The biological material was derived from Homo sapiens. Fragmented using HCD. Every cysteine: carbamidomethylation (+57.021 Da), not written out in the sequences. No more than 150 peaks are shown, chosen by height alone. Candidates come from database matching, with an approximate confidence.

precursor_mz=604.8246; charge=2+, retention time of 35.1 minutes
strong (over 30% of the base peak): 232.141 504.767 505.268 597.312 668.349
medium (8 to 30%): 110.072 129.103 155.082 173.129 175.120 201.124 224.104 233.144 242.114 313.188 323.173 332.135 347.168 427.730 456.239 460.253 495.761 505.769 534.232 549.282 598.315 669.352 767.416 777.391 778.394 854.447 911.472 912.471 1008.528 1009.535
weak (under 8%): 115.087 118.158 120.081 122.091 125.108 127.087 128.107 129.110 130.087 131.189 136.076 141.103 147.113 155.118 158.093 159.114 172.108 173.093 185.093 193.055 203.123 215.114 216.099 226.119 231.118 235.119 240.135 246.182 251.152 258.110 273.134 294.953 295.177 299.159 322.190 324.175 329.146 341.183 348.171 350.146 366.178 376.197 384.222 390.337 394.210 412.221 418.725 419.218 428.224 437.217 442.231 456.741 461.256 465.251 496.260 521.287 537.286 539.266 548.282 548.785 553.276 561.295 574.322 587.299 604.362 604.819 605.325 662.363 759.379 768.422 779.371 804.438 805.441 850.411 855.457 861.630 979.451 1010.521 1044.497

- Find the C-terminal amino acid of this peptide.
  R, arginine.

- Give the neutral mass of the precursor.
  It comes to 1207.635 Da, via (m/z − 1.00728) × 2.

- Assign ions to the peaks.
  y1 +R 175.120
y2 +G 232.141
y3 +D 347.168
y4 +L 460.253
y5 +H 597.312
y6 +A 668.349
y7 +V 767.416
y8 +S 854.447
y8^2 427.730
y9 +G 911.472
y9^2 456.239
y10 +P 1008.528
y10^2 504.767
y11^2 +S 548.282
b2 +LS 201.124
b5 +PGS 442.231
y1-NH3 158.093
y2-NH3 215.114
y8-H2O^2 418.725
y8-NH3^2 419.218
y10-H2O^2 495.761
a2 173.129
int. PG-CO 127.087
int. PG 155.082
int. SP 185.093
int. SPG-H2O 224.104
int. SPG 242.114
int. HL 251.152
int. AHL 322.190
int. SPGS 329.146
int. PGSV 341.183
int. HLD 366.178
int. PGSVA 412.221
int. AHLD 437.217
int. PGSVAH 549.282
immonium H 110.072
y2+i 233.144
y3+i 348.171
y9^2+i 456.741
y4+i 461.256
y10-H2O^2+i 496.260
y10^2+i 505.268
y10^2+2i 505.769
y11^2+i 548.785
y5+i 598.315
y6+i 669.352
y7+i 768.422
y8+i 855.457
y9+i 912.471
y10+i 1009.535

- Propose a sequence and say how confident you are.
  LSPGSVAHLDGR (0.99)

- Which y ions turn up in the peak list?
  y1, y2, y3, y4, y5, y6, y7, y8, y9, y10 and y11.

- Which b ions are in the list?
  b2 and b5.

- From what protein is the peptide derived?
  Pro-interleukin-16 (IL16, Q14005), residues 387 to 398.

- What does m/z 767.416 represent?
  m/z 767.416 is labelled y7, which refers to the last 7 residues (VAHLDGR), charge 1+.